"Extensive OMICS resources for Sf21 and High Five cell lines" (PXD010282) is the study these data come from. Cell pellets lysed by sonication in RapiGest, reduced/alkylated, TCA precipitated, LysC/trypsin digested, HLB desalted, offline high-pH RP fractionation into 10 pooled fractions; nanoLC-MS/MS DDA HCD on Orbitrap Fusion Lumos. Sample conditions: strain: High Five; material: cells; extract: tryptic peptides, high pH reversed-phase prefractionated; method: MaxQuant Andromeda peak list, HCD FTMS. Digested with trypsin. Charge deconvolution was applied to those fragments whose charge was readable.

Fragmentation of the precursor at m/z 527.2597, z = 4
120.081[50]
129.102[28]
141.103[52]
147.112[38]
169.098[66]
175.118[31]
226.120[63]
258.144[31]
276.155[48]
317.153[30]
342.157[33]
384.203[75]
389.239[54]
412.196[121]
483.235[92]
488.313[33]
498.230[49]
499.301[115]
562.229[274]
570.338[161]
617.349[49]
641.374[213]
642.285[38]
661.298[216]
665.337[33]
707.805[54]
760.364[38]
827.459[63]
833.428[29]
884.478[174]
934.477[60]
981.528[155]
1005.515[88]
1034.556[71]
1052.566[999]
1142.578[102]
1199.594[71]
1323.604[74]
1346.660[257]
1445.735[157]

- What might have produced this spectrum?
  #1 M(ox)REEVVFGHATSEEVLEK (near certain)

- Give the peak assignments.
  120.081 immonium F; 129.102 y1-H2O; 147.112 y1; 258.144 y2-H2O; 276.155 y2; 342.157 int(FGH); 389.239 y3; 488.313 y4; 498.230 b4-CH4SO; 562.229 b4; 617.349 y5; 661.298 b5; 760.364 b6; 833.428 y7; 934.477 y8; 1005.515 y9; 1142.578 y10; 1199.594 y11; 1346.660 y12; 1445.735 y13

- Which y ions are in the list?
  y1, y2, y3, y4, y5, y7, y8, y9, y10, y11, y12 and y13.

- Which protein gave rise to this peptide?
  Protein disulfide-isomerase (LOC113501793, A0A7E5WEJ6, Trichoplusia ni), residues 175 to 192.